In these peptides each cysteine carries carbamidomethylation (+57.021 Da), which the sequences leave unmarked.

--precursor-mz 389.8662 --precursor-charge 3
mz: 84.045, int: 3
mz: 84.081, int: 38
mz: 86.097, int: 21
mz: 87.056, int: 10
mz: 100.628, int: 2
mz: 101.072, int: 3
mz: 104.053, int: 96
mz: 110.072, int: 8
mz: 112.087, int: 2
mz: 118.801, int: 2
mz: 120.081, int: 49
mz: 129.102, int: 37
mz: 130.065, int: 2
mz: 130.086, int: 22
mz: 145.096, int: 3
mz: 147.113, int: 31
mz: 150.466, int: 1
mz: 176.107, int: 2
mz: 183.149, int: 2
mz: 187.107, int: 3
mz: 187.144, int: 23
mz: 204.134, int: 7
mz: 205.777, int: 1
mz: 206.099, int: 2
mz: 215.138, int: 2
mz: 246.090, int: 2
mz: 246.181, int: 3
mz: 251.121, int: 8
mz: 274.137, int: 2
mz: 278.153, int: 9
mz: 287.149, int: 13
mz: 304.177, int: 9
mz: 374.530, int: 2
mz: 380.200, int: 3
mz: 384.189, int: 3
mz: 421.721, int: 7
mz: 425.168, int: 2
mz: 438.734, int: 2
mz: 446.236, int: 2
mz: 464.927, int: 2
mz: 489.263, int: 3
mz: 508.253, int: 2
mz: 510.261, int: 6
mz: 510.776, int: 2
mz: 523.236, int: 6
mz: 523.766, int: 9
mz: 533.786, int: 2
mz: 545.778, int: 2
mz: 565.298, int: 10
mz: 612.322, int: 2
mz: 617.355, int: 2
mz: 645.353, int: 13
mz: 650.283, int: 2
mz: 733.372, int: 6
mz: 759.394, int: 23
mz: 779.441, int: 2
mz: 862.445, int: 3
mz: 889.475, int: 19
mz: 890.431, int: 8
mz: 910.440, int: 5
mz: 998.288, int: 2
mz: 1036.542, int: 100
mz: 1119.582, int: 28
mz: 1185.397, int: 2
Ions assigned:
147.11,y1
278.15,y2
523.24,y4
733.37,y6
889.48,y7
1036.54,y8
645.35,b5
890.43,b7
129.10,y1-18
130.09,y1-17
510.26,y8-17^2
251.12,a2
617.36,a5
862.45,a7
384.19,prec-17^3
246.09,internal-MN
304.18,internal-FR
84.08,imm. K-17
86.10,imm. L/I
87.06,imm. N
104.05,imm. M
112.09,imm. R-17
120.08,imm. F
Putative peptide: MFRPLMNMK
P(correct): 98%
Mods: none; Theoretical neutral mass: 1166.5763 Da; Error: +0.4 ppm; Backbone bonds with an ion: 6 of 8; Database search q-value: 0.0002; Neutral mass: 1166.577 Da

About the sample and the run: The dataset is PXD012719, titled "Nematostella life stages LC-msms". The sample is from Nematostella vectensis. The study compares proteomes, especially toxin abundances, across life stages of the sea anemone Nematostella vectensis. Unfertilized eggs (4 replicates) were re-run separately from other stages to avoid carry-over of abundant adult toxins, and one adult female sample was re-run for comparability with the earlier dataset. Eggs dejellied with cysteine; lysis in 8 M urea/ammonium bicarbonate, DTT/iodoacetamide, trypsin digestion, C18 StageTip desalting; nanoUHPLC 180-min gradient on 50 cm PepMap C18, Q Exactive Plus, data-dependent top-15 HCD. enzyme=trypsin. The peak lists were processed by MaxQuant, which moves fragments of known charge to their 1+ m/z.